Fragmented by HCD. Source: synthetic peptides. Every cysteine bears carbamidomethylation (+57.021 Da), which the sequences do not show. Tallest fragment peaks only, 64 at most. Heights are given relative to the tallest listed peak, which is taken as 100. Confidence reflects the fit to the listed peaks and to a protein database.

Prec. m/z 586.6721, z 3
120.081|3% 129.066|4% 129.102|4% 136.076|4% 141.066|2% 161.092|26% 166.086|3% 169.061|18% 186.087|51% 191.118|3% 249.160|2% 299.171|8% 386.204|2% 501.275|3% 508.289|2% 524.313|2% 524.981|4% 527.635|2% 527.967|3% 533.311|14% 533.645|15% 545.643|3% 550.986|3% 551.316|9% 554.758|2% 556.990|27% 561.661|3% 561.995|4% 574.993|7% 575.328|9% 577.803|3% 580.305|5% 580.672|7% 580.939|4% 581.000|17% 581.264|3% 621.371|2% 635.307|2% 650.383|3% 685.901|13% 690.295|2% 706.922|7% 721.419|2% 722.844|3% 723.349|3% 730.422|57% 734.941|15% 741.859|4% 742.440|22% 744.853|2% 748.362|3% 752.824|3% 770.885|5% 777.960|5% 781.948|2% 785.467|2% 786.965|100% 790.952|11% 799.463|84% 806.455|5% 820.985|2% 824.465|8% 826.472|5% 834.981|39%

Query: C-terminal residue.
The residue is alanine (A).

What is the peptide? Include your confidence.
GQLSGHLLKPRAPLEAA
Estimated confidence: near certain

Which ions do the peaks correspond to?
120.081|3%[?] 129.066|4%[?] 129.102|4%[?] 136.076|4%[?] 141.066|2%[?] 161.092|26%[y2] 166.086|3%[?] 169.061|18%[b2-NH3] 186.087|51%[b2] 191.118|3%[?] 249.160|2%[?] 299.171|8%[b3] 386.204|2%[b4] 501.275|3%[?] 508.289|2%[?] 524.313|2%[?] 524.981|4%[y15+++] 527.635|2%[?] 527.967|3%[?] 533.311|14%[?] 533.645|15%[?] 545.643|3%[?] 550.986|3%[?] 551.316|9%[?] 554.758|2%[?] 556.990|27%[?] 561.661|3%[?] 561.995|4%[?] 574.993|7%[?] 575.328|9%[?] 577.803|3%[?] 580.305|5%[?] 580.672|7%[parent-H2O+++] 580.939|4%[?] 581.000|17%[parent-NH3+++] 581.264|3%[?] 621.371|2%[?] 635.307|2%[?] 650.383|3%[?] 685.901|13%[?] 690.295|2%[?] 706.922|7%[?] 721.419|2%[y14-H2O++] 722.844|3%[?] 723.349|3%[?] 730.422|57%[y14++] 734.941|15%[b14++] 741.859|4%[?] 742.440|22%[?] 744.853|2%[?] 748.362|3%[?] 752.824|3%[?] 770.885|5%[?] 777.960|5%[y15-H2O++] 781.948|2%[?] 785.467|2%[?] 786.965|100%[y15++] 790.952|11%[b15-NH3++] 799.463|84%[b15++] 806.455|5%[b8] 820.985|2%[?] 824.465|8%[y8] 826.472|5%[b16-NH3++] 834.981|39%[b16++]